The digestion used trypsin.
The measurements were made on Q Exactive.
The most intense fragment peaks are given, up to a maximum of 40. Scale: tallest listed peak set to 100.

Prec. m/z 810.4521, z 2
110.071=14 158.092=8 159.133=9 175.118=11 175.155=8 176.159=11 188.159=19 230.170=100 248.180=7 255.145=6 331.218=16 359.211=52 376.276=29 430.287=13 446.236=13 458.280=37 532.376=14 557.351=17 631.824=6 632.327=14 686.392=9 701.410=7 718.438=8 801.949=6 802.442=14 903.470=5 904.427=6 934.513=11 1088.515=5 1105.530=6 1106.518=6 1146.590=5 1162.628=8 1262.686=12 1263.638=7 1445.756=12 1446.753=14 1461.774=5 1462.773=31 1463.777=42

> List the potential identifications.
(tmt)-EVVESEGERK(tmt) (confidence 0.99)

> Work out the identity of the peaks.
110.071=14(unassigned) 158.092=8(unassigned) 159.133=9(unassigned) 175.118=11(unassigned) 175.155=8(unassigned) 176.159=11(unassigned) 188.159=19(unassigned) 230.170=100(intact tag) 248.180=7(unassigned) 255.145=6(unassigned) 331.218=16(a1) 359.211=52(b1) 376.276=29(y1) 430.287=13(a2) 446.236=13(unassigned) 458.280=37(b2) 532.376=14(y2) 557.351=17(b3) 631.824=6(unassigned) 632.327=14(unassigned) 686.392=9(b4) 701.410=7(y4-17) 718.438=8(y4) 801.949=6(precursor-17^2) 802.442=14(unassigned) 903.470=5(unassigned) 904.427=6(unassigned) 934.513=11(y6) 1088.515=5(unassigned) 1105.530=6(unassigned) 1106.518=6(unassigned) 1146.590=5(unassigned) 1162.628=8(y8) 1262.686=12(unassigned) 1263.638=7(unassigned) 1445.756=12(unassigned) 1446.753=14(unassigned) 1461.774=5(unassigned) 1462.773=31(unassigned) 1463.777=42(unassigned)

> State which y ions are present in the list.
y1, y2, y4, y6 and y8.

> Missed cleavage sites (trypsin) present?
Cleavage was missed after R9, for a total of 1.

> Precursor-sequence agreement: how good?
With a calculated m/z of 810.4539, the error comes to -2.2 ppm.

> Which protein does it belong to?
SWI/SNF complex subunit SMARCC2 (SMARCC2, Q8TAQ2), residues 837 to 846.